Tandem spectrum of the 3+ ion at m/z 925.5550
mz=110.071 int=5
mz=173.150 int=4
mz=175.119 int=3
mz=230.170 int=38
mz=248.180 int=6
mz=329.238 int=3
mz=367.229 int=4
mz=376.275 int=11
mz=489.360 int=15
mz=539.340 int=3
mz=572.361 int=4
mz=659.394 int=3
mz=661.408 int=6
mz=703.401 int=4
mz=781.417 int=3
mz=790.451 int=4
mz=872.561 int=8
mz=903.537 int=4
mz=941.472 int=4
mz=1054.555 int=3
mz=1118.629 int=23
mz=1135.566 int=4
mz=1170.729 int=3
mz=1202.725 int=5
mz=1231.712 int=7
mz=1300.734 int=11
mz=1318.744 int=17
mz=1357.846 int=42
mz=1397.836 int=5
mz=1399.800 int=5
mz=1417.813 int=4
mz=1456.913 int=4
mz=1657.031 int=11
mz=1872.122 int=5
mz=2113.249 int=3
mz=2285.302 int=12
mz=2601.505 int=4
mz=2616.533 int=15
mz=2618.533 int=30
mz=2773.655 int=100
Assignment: (tmt)-IK(tmt)GDMDISVPK(tmt)LEGDLK(tmt) 0.99
Source protein: Neuroblast differentiation-associated protein AHNAK (AHNAK, Q09666)
Species: Homo sapiens
Precursor neutral mass: 2773.643 Da
Identified fragments: cleaved tag at 230.170 | y1 at 376.275 | y2 at 489.360 | y4 at 661.408 | y5 at 790.451 | b4 at 872.561 | y6 at 903.537 | b6 at 1118.629 | b7 at 1231.712 | b8-H2O at 1300.734 | b8 at 1318.744 | y8 at 1357.846 | b9-H2O at 1399.800 | b9 at 1417.813 | y9 at 1456.913 | y11 at 1657.031 | b11 at 1872.122

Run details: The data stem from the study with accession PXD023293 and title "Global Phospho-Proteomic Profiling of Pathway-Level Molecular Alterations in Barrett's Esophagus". Taxonomy: Homo sapiens. Sample details: material: esophageal biopsy; multiplexed: Barrett's esophagus, paired adjacent normal and non-Barrett's control biopsies. Proteins were cut into peptides with trypsin. Run on Q Exactive HF-X. Multiply charged fragments may be listed at their singly charged m/z, since the data were charge-deconvoluted.